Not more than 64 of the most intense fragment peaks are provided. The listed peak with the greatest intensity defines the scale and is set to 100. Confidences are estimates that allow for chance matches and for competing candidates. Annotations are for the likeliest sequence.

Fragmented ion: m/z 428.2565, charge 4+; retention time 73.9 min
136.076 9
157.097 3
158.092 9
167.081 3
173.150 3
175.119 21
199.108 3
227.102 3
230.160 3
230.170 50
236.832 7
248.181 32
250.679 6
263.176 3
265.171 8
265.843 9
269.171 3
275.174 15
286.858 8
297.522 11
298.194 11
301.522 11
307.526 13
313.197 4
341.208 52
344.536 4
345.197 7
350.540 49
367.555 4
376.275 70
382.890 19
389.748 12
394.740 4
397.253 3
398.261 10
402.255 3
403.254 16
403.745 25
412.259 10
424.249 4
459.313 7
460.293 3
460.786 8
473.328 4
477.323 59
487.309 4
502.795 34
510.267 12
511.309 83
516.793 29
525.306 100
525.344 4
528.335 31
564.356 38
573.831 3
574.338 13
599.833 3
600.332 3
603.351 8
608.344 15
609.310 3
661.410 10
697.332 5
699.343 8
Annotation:
mz,ion
525.306,b7++
376.275,y1
477.323,y2
230.170,cleaved tag
350.540,b7+++
564.356,y3
516.793,b7-NH3++
403.745,b5-NH3++
382.890,b8+++
403.254,b5-H2O++
275.174,b5+++
608.344,b9-H2O++
307.526,b6+++
661.410,y4
412.259,b5++
460.786,b6++
459.313,y2-H2O
525.344,b2-NH3
263.176,b2-NH3++
227.102,int. PE
460.293,y2-NH3
230.160,y2-H2O++
573.831,b8++
199.108,int. PE-CO
Leading candidate: (tmt)-RRPPSPEPSTK(tmt) 0.95
PTMs: a TMT 6/10/11-plex tag on the N-terminus and a TMT 6/10/11-plex tag on K11
Molecular formula: C69[13C]8H130N20[15N]2O21
Calculated monoisotopic mass: 1708.9990 Da
Matched intensity: 54%
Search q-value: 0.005
Taxon: Homo sapiens
Neutral mass: 1708.997 Da
Order not shown by the fragments: R1-S5

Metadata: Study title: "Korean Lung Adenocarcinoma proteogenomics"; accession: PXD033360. The sample comes from Homo sapiens. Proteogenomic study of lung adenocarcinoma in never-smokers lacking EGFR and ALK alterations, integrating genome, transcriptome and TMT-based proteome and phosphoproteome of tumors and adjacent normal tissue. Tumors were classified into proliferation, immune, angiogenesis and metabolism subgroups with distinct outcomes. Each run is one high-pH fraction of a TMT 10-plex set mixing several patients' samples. Sample conditions: material: lung tissue; clinical group: never-smoker lung adenocarcinoma without EGFR or ALK alteration; extract: tryptic peptides, high-pH reversed-phase fraction, global proteome; fraction: 15. Peptides were generated by digestion with trypsin. Fragmentation by HCD; spectra measured on Q Exactive.